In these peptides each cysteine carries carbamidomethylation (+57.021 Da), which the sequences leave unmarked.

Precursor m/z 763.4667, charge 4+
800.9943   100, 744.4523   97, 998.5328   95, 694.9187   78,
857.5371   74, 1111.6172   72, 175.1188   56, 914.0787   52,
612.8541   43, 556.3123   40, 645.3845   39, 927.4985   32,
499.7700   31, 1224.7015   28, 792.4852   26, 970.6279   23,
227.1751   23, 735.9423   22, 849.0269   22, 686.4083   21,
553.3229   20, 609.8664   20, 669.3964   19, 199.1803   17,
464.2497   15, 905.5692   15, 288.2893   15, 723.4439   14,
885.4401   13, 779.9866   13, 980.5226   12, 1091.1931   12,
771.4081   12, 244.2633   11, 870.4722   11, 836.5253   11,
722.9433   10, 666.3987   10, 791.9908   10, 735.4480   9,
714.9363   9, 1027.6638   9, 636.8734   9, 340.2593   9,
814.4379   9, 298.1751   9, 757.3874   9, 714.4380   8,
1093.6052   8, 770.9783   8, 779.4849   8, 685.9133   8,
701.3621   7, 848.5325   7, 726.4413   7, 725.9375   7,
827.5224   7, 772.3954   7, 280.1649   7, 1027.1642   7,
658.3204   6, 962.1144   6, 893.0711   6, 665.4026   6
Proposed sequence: IPSIATGMVGALLLLLVVALGIGLFMRRR
Confidence in the match: more likely than not
Other possibilities: PISIATGMVGALLLLLVVALGIGLFMRRR (less likely)
The order of two neighbouring residues is in doubt.
Precursor neutral mass: 3049.838 Da
Peak annotations for the leading candidate: y1 175.12 | int(LL-CO) 199.18 | int(LL) 227.18 | b3-H2O 280.16 | b3 298.18 | int(LLL) 340.26 | y9++ 553.32 | y10++ 609.87 | y11-NH3++ 636.87 | y11++ 645.38 | y12-NH3++ 686.41 | y12++ 694.92 | y13-NH3++ 735.94 | y13++ 744.45 | b8 771.41 | y14-NH3++ 792.49 | y14++ 800.99 | y15-NH3++ 849.03 | y15++ 857.54 | b9 870.47 | y16-NH3++ 905.57 | y16++ 914.08 | b10 927.50 | y17-NH3++ 962.11 | y17++ 970.63 | b11-H2O 980.52 | b11 998.53 | y18++ 1027.16 | y18++ M+1 1027.66 | y20++ 1091.19 | b12-H2O 1093.61 | b12 1111.62 | b13 1224.70

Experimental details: Origin (species): Homo sapiens. Enzymatic digestion was performed using trypsin. MS/MS fragmentation: HCD.